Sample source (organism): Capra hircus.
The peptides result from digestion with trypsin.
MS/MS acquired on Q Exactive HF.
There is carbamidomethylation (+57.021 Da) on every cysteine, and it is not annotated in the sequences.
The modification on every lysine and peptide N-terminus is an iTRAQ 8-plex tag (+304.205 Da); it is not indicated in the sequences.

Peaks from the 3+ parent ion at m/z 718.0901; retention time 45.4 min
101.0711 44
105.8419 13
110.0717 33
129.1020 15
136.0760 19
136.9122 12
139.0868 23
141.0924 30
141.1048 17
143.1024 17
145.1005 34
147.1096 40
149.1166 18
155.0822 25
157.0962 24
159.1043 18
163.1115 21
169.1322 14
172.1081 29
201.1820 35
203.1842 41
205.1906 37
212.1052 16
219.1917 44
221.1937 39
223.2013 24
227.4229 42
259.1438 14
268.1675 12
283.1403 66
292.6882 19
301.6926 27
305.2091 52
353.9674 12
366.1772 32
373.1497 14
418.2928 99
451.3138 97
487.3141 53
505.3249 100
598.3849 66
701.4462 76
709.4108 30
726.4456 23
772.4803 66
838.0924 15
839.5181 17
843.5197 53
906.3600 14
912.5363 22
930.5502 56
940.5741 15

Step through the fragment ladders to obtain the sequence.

The precursor, m/z 718.0901 with charge state 3+, has neutral mass 2151.248 Da.

y ladder, read from the C-terminal end, beginning with water plus a proton (19.018):
y1 451.3138: +432.2960 = K(+304.21)
y2 598.3849: +147.0711 = F
y3 726.4456: +128.0607 = Q
y4 839.5181: +113.0725 = L/I
y5 940.5741: +101.0560 = T
Last y ion to MH+: 1211.68 = an unresolved gap

We read the b series from the N-terminus, starting from a proton (1.007):
b1 418.2928: +417.2855 = L/I with the terminal +304.21
b2 505.3249: +87.0321 = S
b4 701.4462: +196.1213 = a mass that would fit P + V
b5 772.4803: +71.0341 = A
b6 843.5197: +71.0394 = A
b7 930.5502: +87.0305 = S

The complement of y 940.5741 lies 282.14 from b 930.5502: an unresolved gap

What the steps support is LS{196.1213}AAS{282.14}TLQFK; they leave the rest open. L stands for leucine or isoleucine, which have the same mass.

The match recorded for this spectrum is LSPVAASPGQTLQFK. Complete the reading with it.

196.1213: PV, 196.121 by calculation
282.14: PGQ, 282.133 by calculation
Peptide mass: 2151.251 Da (calculated).

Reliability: 0.99
Peaks accounted for: immonium Q at 101.0711, int(PG) at 155.0822, int(PGQ) at 283.1403, cleaved tag at 305.2091, b1+ at 418.2928, y1+ at 451.3138, b2-H2O+ at 487.3141, b2+ at 505.3249, y2+ at 598.3849, b4+ at 701.4462, y3-NH3+ at 709.4108, y3+ at 726.4456, b5+ at 772.4803, y4+ at 839.5181, b6+ at 843.5197, b7-H2O+ at 912.5363, b7+ at 930.5502, y5+ at 940.5741